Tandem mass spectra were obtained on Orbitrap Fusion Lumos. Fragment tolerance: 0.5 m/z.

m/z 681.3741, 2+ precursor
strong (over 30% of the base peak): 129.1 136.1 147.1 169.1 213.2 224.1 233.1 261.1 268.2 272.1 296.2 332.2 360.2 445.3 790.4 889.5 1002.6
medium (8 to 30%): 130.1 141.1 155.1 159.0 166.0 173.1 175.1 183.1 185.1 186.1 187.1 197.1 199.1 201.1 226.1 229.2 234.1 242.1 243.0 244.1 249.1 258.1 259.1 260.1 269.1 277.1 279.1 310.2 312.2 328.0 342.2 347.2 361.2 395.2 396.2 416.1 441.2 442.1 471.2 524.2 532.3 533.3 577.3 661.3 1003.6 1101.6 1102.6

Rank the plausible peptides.
1. M(+15.99)LVLVEESLANK - almost certain

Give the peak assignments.
129.1,y1-H2O
147.1,y1
233.1,a2
244.1,y2-NH3 or b2-NH3
261.1,y2 or b2
332.2,y3 or a3
342.2,b3-H2O
360.2,b3
361.2,b3 13C
445.3,y4
532.3,y5
661.3,y6
790.4,y7
889.5,y8
1002.6,y9
1003.6,y9 13C
1101.6,y10 or b10

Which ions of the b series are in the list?
b3.

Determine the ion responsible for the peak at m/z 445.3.
The ion y4 accounts for m/z 445.3: the last 4 residues (LANK), charge 1+.

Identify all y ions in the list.
y1, y4, y5, y6, y7, y8 and y9.